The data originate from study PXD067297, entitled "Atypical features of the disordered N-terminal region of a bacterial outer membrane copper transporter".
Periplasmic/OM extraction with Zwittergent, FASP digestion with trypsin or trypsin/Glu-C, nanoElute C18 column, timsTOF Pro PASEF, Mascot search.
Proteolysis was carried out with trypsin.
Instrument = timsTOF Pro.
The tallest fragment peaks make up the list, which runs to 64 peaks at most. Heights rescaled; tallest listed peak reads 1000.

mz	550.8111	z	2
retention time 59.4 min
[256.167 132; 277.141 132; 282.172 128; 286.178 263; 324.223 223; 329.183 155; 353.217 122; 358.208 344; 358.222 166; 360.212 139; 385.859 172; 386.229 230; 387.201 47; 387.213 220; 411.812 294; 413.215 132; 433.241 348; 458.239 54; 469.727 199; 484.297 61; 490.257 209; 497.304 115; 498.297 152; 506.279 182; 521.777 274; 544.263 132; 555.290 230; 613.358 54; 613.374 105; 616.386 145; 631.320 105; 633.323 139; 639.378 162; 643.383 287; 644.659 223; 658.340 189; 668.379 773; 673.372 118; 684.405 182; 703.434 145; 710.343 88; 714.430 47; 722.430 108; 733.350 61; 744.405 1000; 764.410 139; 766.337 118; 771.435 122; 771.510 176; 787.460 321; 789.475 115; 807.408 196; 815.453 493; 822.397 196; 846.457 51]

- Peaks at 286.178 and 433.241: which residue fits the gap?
  A gap of 147.063 fits phenylalanine (F), residue mass 147.068.

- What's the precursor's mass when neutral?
  Subtract 1.00728 from the m/z and multiply the result by 2: 1099.608 Da.

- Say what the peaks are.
  256.167 [b3], 286.178 [y3], 387.201 [b4], 433.241 [y4], 458.239 [b5], 555.290 [b6], 643.383 [y6], 668.379 [b7], 714.430 [y7], 787.460 [a8], 815.453 [b8]

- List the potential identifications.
  LAAMAPLFPIG
Posterior probability: 99%

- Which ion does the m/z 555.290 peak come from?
  The annotation at m/z 555.290 is b6, which stands for the first 6 residues (LAAMAP), charge 1+.